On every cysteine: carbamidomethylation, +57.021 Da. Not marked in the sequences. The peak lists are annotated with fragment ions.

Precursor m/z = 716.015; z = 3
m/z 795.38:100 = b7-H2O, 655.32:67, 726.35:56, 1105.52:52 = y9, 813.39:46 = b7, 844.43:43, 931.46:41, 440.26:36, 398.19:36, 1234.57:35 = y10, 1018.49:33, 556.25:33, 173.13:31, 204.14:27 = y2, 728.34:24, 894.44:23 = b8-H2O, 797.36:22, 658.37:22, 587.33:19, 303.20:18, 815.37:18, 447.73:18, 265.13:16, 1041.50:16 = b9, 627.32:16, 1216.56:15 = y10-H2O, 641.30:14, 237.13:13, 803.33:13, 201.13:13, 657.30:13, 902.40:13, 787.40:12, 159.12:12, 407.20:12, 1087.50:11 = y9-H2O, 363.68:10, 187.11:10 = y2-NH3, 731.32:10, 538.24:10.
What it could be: {"LEDIEVNVEETLTYM(ox)FGK": "60%"}
Neutral mass: 2145.023 Da

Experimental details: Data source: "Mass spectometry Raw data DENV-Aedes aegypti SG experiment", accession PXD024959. Species in the dataset: Aedes aegypti and Dengue virus. DENV2 virions grown in C6/36 cells, sucrose-gradient purified, incubated 1 h at 30 °C with or without salivary gland extract, re-purified, heat inactivated, precipitated, trypsin digested; LC-MS/MS on Orbitrap; Mascot/Scaffold search. The protease here was trypsin.